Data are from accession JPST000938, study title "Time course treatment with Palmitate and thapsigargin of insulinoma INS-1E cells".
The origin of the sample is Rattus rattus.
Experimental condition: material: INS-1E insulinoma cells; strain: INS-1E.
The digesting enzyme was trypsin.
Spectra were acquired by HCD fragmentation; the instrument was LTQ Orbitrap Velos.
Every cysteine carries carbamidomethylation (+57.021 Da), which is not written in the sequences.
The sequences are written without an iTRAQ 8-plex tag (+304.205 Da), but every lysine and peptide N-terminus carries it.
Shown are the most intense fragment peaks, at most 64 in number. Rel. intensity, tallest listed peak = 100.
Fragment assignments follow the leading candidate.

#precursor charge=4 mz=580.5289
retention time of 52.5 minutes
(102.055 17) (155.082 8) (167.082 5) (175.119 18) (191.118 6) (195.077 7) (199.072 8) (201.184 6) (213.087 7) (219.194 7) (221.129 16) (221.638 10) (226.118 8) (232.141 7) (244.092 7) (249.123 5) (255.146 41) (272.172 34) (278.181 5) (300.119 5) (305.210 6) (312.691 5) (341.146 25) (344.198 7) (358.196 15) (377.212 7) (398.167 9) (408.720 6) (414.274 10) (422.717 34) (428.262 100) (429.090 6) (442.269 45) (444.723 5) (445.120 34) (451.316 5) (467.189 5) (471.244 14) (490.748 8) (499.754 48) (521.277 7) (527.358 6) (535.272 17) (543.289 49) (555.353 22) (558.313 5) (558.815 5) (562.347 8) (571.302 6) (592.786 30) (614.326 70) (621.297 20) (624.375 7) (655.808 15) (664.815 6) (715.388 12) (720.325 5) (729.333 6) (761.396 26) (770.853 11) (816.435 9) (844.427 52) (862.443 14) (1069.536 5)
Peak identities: 175.119 -> y1 +R, 272.172 -> y2 +P, 428.262 -> y4 +GV, 543.289 -> y5 +D, 614.326 -> y6 +A, 761.396 -> y7 +F, 862.443 -> y8 +T, 442.269 -> b1 +H, 221.638 -> b1(2+), 555.353 -> b2 +L, 278.181 -> b2(2+), 715.388 -> b3 +C, 358.196 -> b3(2+), 844.427 -> b4 +E, 422.717 -> b4(2+), 471.244 -> b5(2+) +P, 499.754 -> b6(2+) +G, 1069.536 -> b7 +A, 535.272 -> b7(2+), 592.786 -> b8(2+) +D, 621.297 -> b9(2+) +G, 664.815 -> b10(2+) +S, 729.333 -> b11(2+) +E, 255.146 -> y2-NH3, 490.748 -> b6-H2O(2+), 655.808 -> b10-H2O(2+), 720.325 -> b11-H2O(2+), 770.853 -> b12-H2O(2+), 414.274 -> a1, 527.358 -> a2, 816.435 -> a4, 155.082 -> int PG, 221.129 -> int TF-CO, 226.118 -> int PGA, 244.092 -> int GAD, 249.123 -> int TF, 341.146 -> int PGAD, 398.167 -> int PGADG, 102.055 -> imm E, 305.210 -> cleaved tag
ID: HLCEPGADGSETFADGVPR 99%
Mods: only the fixed ones
Explained intensity: 83%
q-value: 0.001
Order not shown by the fragments: G16-V17